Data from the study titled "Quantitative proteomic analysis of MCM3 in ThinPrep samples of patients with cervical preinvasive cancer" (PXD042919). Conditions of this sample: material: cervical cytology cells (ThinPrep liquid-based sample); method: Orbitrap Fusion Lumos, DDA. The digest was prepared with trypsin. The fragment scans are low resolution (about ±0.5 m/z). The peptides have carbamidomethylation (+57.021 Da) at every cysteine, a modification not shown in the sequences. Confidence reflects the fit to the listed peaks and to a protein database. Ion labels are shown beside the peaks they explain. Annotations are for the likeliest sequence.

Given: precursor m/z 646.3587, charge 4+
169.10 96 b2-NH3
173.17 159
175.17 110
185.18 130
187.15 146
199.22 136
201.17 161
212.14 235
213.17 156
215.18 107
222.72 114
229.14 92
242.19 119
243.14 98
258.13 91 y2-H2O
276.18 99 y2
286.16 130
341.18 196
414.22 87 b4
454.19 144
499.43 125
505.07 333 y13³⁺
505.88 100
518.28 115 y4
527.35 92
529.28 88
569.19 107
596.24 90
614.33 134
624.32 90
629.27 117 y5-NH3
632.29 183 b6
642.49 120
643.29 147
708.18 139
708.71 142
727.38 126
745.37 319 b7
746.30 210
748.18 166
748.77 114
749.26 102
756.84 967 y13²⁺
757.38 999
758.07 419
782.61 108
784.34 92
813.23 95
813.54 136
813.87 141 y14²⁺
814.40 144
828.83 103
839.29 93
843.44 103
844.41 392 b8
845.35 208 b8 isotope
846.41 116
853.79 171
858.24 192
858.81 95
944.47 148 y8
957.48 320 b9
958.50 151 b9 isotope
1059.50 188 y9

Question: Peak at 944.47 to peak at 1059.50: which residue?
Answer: Spacing 115.03 -> aspartate (D), residue mass 115.03.

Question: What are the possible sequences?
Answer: {"GKDLSMIVLLPNEIDGLQKLEEK": 0.99}

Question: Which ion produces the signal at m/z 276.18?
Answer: m/z 276.18 represents y2, namely the last 2 residues (EK), charge 1+.

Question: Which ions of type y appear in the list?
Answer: y2, y4, y8, y9, y13 and y14.

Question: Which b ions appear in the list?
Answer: b4, b6, b7, b8 and b9.

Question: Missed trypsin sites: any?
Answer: Yes, 2: after K2 and K19.